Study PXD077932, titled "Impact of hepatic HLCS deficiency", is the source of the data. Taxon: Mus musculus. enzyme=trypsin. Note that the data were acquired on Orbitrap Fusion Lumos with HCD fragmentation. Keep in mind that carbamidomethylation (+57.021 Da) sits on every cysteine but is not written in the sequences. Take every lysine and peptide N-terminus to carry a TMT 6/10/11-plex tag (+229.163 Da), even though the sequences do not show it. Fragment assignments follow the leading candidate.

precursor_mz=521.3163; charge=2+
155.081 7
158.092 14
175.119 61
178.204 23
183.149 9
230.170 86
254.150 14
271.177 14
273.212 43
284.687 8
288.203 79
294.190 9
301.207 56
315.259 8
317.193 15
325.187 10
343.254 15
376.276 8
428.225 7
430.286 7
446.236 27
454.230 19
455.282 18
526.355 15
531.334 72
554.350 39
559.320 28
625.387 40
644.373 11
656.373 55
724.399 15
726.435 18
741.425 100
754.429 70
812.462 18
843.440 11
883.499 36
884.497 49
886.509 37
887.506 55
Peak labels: 175.119 is y1 +R; 288.203 is y2 +L; 644.373 is y6; 741.425 is y7 +P; 301.207 is b1 +A; 455.282 is b3 +PG; 554.350 is b4 +V; 625.387 is b5 +A; 754.429 is b6 +E; 158.092 is y1-NH3; 271.177 is y2-NH3; 724.399 is y7-NH3; 273.212 is a1; 526.355 is a4; 726.435 is a6; 155.081 is int(PG); 254.150 is int(PGV); 325.187 is int(PGVA); 454.230 is int(PGVAE); 230.170 is whole tag
Best match: APGVAELR (99%)
Modified residues: only the fixed ones
Precursor error: -0.1 ppm
Share of listed intensity explained: 59%
Cleavages seen: 7 of 7
Taxon: Mus musculus
Precursor neutral mass: 1040.618 Da
Residues the ladder does not order: none